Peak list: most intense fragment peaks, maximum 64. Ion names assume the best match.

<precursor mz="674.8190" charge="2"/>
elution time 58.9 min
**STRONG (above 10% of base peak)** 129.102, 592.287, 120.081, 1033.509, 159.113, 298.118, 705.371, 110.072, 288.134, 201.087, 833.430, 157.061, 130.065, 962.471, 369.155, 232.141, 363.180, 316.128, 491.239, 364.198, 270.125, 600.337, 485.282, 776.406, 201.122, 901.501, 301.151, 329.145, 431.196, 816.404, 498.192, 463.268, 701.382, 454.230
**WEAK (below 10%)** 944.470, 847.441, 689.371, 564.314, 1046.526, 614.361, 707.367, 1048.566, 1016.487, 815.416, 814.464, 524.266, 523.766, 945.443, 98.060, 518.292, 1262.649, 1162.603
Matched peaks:
* 232.141 = y2
* 363.180 = y3
* 491.239 = y4
* 592.287 = y5
* 705.371 = y6
* 833.430 = y7
* 962.471 = y8
* 1033.509 = y9
* 316.128 = b2
* 815.416 = y7-H2O
* 816.404 = y7-NH3
* 944.470 = y8-H2O
* 945.443 = y8-NH3
* 1016.487 = y9-NH3
* 298.118 = b2-H2O
* 369.155 = b3-H2O
* 288.134 = a2
* 201.087 = internal-AE
* 329.145 = internal-AEQ
Plausible peptides:
  EWAEQLTQMGR (high, 99%)
Mods: none
Matched intensity: 50%
Backbone bonds with an ion: 8 of 10
Protein match: SURP and G-patch domain-containing protein 1 (Sugp1, Q8CH02)
Position in protein: 508-518
Species: Mus musculus
Observed mass: 1347.623 Da
Order taken from the database: E1-W2, G10-R11

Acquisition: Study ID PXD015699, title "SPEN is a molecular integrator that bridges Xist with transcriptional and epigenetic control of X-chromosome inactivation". The origin of the sample is Mus musculus. Experimental condition: material: nuclear extract; extract: GFP-trap immunoprecipitate. The proteins underwent trypsin digestion. Instrument = Q Exactive HF-X; fragmentation = HCD.